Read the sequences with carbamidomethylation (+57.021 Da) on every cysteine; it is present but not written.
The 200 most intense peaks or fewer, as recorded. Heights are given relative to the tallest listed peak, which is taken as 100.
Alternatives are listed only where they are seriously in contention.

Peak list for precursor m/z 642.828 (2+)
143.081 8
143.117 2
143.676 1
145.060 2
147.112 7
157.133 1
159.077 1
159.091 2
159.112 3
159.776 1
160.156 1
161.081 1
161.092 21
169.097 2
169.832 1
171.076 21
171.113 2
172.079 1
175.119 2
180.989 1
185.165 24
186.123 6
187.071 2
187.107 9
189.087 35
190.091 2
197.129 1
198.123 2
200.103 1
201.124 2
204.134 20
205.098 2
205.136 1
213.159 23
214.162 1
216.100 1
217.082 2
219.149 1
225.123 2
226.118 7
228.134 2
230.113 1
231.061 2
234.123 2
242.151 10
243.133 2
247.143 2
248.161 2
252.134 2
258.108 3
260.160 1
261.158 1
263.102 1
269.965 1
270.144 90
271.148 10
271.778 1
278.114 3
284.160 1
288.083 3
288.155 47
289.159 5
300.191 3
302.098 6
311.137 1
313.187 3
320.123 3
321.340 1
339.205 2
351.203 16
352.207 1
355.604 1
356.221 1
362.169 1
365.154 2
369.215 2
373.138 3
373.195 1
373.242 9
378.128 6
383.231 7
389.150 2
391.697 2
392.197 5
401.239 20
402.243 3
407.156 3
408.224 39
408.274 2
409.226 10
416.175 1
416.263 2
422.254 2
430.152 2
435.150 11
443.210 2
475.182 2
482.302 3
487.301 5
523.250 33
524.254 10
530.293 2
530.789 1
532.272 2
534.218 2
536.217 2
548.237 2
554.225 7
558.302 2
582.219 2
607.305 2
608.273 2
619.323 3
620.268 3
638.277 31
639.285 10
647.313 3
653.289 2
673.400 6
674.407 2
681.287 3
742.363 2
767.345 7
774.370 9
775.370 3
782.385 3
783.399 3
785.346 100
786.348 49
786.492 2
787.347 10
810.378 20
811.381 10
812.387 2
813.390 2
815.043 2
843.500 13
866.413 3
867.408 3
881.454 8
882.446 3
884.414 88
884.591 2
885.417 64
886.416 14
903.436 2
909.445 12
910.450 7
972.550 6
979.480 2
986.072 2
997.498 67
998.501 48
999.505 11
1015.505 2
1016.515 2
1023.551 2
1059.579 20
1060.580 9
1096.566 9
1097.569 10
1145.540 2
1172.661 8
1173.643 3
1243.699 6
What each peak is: {"147.112": "y1", "161.092": "a2", "171.076": "b2-H2O", "172.079": "b2-H2O M+1", "185.165": "VL-CO internal", "186.123": "y2-H2O", "187.107": "y2-NH3", "189.087": "b2", "190.091": "b2 M+1", "204.134": "y2", "205.098": "GF internal", "205.136": "y2 M+1", "213.159": "VL internal", "214.162": "VL internal M+1", "219.149": "VF-CO internal", "231.061": "DD internal", "247.143": "VF internal", "260.160": "a3", "263.102": "FD internal", "270.144": "b3-H2O", "271.148": "b3-H2O M+1", "288.083": "DDG internal", "288.155": "b3", "289.159": "b3 M+1", "300.191": "SVL internal", "320.123": "DGF internal", "351.203": "y3", "352.207": "y3 M+1", "362.169": "VFD internal", "373.242": "a4", "378.128": "FDD internal", "383.231": "b4-H2O", "401.239": "b4", "402.243": "b4 M+1", "408.224": "y4", "409.226": "y4 M+1", "435.150": "FDDG internal", "482.302": "b5-H2O", "523.250": "y5", "524.254": "y5 M+1", "620.268": "y6-H2O", "638.277": "y6", "639.285": "y6 M+1", "785.346": "y7", "786.348": "y7 M+1", "787.347": "y7 M+2", "884.414": "y8", "885.417": "y8 M+1", "886.416": "y8 M+2", "979.480": "y9-H2O", "997.498": "y9", "998.501": "y9 M+1", "999.505": "y9 M+2", "1096.566": "y10", "1097.569": "y10 M+1"}
Proposed peptide: TSVLVFDDGFGK (0.99)
Formula: C59H89N13O19 | Intensity explained: 74% | Bond coverage: 10 of 11 | Organism: Bdellovibrio bacteriovorus | Observed mass: 1283.641 Da | Order not fixed by the main ion series: T1-S2
Apparently also in the isolation window: VDREFYVLQSEFYTK, charge 3, m/z 641.99; its peaks: y2 248.161, b5 647.313, y6 774.370, b6 810.378, b7 909.445, y8 1015.505

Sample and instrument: Experimental condition: organism: Bdellovibrio bacteriovorus; material: cells; extract: whole cell extract; method: Q Exactive, HCD, 120 min gradient. Digestion was done with trypsin. Fragmented by HCD.